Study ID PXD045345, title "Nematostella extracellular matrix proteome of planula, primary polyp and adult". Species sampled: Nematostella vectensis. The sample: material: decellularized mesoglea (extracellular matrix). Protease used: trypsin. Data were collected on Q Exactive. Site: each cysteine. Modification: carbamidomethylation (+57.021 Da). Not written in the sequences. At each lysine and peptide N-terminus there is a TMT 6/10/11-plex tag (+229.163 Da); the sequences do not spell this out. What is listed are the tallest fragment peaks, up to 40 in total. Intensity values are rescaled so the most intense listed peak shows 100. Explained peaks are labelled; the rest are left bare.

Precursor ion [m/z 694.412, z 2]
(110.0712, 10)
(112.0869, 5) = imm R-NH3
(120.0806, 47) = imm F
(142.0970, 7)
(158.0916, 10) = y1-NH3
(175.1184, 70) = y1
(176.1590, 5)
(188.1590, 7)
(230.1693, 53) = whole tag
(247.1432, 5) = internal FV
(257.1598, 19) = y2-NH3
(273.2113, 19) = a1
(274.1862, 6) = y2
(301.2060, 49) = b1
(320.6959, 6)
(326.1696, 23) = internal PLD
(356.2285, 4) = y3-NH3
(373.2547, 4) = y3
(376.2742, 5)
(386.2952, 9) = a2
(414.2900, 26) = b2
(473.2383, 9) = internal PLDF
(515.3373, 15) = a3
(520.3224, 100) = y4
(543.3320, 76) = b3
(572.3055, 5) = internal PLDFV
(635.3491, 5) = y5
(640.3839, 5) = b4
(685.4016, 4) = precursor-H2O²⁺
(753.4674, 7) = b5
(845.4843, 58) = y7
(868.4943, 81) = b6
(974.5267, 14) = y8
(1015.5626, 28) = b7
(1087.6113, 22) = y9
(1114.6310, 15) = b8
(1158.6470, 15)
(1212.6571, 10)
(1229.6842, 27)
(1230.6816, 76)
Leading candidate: ALEPLDFVVR
ID confidence: very strong, 99%
Chemical formula: C62[13C]4H107N14[15N]O17
Calculated monoisotopic mass: 1386.8074 Da
Share of listed intensity explained: 82%
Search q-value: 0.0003
Protein match: Amine oxidase (NEMVEDRAFT_v1g196827, A7RGH3)
Taxon: Nematostella vectensis
Neutral mass: 1386.809 Da
Order not fixed by the main ion series: none